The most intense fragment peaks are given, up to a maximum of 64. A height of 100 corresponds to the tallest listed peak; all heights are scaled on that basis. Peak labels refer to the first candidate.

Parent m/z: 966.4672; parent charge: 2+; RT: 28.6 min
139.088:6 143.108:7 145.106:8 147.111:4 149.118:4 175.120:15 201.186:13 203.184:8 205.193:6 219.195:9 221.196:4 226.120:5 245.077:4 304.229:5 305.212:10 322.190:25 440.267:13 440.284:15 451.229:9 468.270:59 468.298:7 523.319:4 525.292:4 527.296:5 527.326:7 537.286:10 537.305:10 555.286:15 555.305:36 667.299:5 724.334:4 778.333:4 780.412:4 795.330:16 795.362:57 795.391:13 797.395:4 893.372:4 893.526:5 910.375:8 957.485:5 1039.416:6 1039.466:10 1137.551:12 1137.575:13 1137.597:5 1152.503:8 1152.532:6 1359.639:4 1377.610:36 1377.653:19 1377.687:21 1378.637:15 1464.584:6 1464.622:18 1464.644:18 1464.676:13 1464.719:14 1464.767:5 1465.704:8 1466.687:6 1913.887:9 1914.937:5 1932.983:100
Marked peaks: 175.120 = y1+ +R; 322.190 = y2+ +F; 451.229 = y3+ +E; 667.299 = y5+ +SE; 724.334 = y6+ +G; 795.362 = y7+ +A; 910.375 = y8+ +D; 1039.416 = y9+ +E; 1152.503 = y10+ +L; 1377.610 = y12+ +PQ; 1464.676 = y13+ +S; 468.270 = b1+ +[iTRAQ8plex]-Y; 555.305 = b2+ +S; 780.412 = b4+ +PQ; 1137.575 = b7+ +LED; 778.333 = y7-NH3+; 893.372 = y8-NH3+; 1359.639 = y12-H2O+; 537.305 = b2-H2O+; 440.284 = a1+; 245.077 = internal-ED; 305.212 = intact tag
Plausible peptides:
1. [iTRAQ8plex]-YSPQLEDAGSEEFR (0.99)
Chemical formula: C77[13C]7H126N21[15N]O30
Monoisotopic mass: 1930.9215 Da
Error: -0.9 ppm
Matched intensity: 43%
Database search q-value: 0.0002
Taxon: Felis catus
Observed mass: 1930.920 Da

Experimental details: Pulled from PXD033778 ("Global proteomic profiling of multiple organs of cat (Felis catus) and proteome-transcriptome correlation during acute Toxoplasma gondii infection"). Taxon: Felis catus. Sample conditions: time: 7 days post-infection. The digesting enzyme was trypsin. Recorded on TripleTOF 5600.